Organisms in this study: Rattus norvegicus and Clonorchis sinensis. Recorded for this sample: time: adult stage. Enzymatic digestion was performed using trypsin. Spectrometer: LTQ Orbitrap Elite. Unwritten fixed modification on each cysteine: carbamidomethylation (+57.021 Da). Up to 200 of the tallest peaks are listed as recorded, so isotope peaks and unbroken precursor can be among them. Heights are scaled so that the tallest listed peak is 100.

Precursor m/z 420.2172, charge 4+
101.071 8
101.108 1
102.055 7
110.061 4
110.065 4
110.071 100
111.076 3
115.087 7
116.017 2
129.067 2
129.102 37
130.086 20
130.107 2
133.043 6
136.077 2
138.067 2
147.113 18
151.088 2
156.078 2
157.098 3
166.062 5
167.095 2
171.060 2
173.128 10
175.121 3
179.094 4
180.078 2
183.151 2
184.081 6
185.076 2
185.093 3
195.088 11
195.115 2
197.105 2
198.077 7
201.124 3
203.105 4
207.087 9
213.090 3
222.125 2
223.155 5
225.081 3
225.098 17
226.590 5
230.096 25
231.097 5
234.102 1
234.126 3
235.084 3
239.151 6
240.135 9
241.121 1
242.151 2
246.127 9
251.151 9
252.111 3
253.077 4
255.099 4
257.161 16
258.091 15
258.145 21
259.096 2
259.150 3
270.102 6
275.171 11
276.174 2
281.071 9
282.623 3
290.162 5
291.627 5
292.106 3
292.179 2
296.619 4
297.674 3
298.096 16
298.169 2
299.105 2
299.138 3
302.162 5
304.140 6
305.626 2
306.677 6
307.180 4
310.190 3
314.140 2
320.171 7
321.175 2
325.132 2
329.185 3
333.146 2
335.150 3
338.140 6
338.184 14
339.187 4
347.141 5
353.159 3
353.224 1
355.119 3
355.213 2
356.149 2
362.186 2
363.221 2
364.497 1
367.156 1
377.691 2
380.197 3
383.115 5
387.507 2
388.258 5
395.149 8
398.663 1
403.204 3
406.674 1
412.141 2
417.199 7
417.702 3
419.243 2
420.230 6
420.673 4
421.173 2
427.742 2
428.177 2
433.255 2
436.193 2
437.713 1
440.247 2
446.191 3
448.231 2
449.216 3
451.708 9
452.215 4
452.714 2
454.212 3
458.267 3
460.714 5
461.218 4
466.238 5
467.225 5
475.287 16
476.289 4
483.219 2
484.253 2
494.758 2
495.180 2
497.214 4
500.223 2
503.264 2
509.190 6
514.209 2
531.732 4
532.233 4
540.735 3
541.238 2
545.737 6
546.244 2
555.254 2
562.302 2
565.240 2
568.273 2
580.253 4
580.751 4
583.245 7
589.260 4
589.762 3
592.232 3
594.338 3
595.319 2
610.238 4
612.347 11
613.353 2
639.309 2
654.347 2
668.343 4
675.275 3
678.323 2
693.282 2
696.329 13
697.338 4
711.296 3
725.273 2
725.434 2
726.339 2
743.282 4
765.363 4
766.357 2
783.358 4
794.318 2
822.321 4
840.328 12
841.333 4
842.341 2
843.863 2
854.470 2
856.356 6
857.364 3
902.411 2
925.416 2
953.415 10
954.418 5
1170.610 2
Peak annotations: 101.071 -> imm(Q), 101.108 -> imm(K), 102.055 -> imm(E), 110.071 -> imm(H), 111.076 -> imm(H) 13C, 129.102 -> y1-H2O, 130.086 -> y1-NH3, 130.107 -> y1-H2O 13C, 133.043 -> imm(C(cam)), 147.113 -> y1, 183.151 -> a2, 252.111 -> internal HGG, 257.161 -> y2-H2O, 258.145 -> y2-NH3, 259.150 -> y2-NH3 13C, 275.171 -> y2, 276.174 -> y2 13C, 297.674 -> y5-H2O++, 306.677 -> y5++, 307.180 -> y5++ 13C, 320.171 -> internal LHS-H2O, 321.175 -> internal LHS-H2O 13C, 329.185 -> internal SIQ, 338.184 -> internal LHS, 339.187 -> internal LHS 13C, 353.159 -> internal HGGT, 355.119 -> internal CHG, 363.221 -> y6++, 388.258 -> y3, 395.149 -> internal PCH, 412.141 -> internal CHGG, 427.742 -> y7++, 466.238 -> internal HSIQ, 467.225 -> internal ELHS, 475.287 -> y4, 476.289 -> y4 13C, 509.190 -> internal PCHGG, 594.338 -> y5-H2O, 595.319 -> y5-NH3, 610.238 -> internal PCHGGT, 612.347 -> y5, 613.353 -> y5 13C, 725.434 -> y6, 854.470 -> y7, 925.416 -> a9, 953.415 -> b9, 954.418 -> b9 13C, 1170.610 -> y11
Possible peptides:
* LPCHGGTTELHSIQK | 0.90
Mods: only the fixed ones
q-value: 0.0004